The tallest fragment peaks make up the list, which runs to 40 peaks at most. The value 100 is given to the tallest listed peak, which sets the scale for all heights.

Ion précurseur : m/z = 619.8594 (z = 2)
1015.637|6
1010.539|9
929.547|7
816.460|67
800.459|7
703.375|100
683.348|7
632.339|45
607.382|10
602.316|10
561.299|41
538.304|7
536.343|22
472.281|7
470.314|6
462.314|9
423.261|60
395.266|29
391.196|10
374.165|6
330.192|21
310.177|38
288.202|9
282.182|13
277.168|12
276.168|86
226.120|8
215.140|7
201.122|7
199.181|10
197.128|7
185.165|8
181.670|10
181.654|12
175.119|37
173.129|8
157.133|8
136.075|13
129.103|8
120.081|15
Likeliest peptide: [Gln->pyro-Glu]-QVVILAAGLDTR (99%)
Modified residues: cyclisation to pyroglutamate on the N-terminus | Mass error: +1.0 ppm | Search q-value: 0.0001 | Source protein: Putative S-adenosyl-L-methionine-dependent methyltransferase Rv3399 (Rv3399, P9WFH1) | Location: 144-155 | Measured neutral mass: 1237.704 Da | Order not shown by the fragments: Q1-V3, G8-L9
Peak annotations:
1015.637|6 = ?
1010.539|9 = ?
929.547|7 = y9
816.460|67 = y8
800.459|7 = ?
703.375|100 = y7
683.348|7 = ?
632.339|45 = y6
607.382|10 = b6
602.316|10 = ?
561.299|41 = y5
538.304|7 = ?
536.343|22 = b5
472.281|7 = ?
470.314|6 = ?
462.314|9 = ?
423.261|60 = b4
395.266|29 = a4
391.196|10 = y3
374.165|6 = y3-NH3
330.192|21 = ?
310.177|38 = b3
288.202|9 = ?
282.182|13 = a3
277.168|12 = ?
276.168|86 = y2
226.120|8 = ?
215.140|7 = ?
201.122|7 = ?
199.181|10 = ?
197.128|7 = ?
185.165|8 = ?
181.670|10 = ?
181.654|12 = ?
175.119|37 = y1
173.129|8 = ?
157.133|8 = ?
136.075|13 = ?
129.103|8 = ?
120.081|15 = ?

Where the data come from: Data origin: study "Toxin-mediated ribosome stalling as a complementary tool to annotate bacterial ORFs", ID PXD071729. Derived from Mycobacterium tuberculosis H37Rv. Digestion protease: trypsin. The instrument was Orbitrap Eclipse.